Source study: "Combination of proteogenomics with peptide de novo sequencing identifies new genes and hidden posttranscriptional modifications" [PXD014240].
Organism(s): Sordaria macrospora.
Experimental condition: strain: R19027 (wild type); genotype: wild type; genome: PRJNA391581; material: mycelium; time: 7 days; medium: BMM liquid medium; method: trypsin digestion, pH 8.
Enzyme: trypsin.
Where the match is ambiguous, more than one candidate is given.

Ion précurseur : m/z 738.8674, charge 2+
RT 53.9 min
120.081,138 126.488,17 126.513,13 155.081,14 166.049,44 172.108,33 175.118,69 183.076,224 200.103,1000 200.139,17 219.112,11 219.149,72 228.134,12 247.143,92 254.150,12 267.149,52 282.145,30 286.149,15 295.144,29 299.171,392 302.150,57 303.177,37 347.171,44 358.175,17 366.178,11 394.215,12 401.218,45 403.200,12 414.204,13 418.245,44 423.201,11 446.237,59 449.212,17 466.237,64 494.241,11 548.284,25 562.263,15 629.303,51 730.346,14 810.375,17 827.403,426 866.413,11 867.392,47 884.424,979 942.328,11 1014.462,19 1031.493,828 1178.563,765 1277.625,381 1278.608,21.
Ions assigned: 175.118 [y1], 303.177 [y2], 466.237 [y3], 629.303 [y4], 730.346 [y5], 827.403 [y6], 414.204 [y6²⁺], 884.424 [y7], 1031.493 [y8], 1178.563 [y9], 1277.625 [y10], 200.103 [b2], 299.171 [b3], 446.237 [b4], 286.149 [y2-NH3], 449.212 [y3-NH3], 810.375 [y6-NH3], 866.413 [y7-H2O], 867.392 [y7-NH3], 1014.462 [y8-NH3], 183.076 [b2-NH3], 282.145 [b3-NH3], 172.108 [a2], 418.245 [a4], 155.081 [internal-GP], 200.139 [internal-QV-CO], 219.149 [internal-VF-CO], 228.134 [internal-QV], 247.143 [internal-VF], 267.149 [internal-FF-CO], 295.144 [internal-FF], 302.150 [internal-FGP], 403.200 [internal-FGPT], 120.081 [imm(F)]
Proposed peptide: AQVFFGPTYYQR (confidence 0.99)
Formula: C71H97N17O18; Calculated monoisotopic mass: 1475.7197 Da; Mass error: +0.3 ppm; Share of listed intensity explained: 95%; Stretches of unproven order: A1-Q2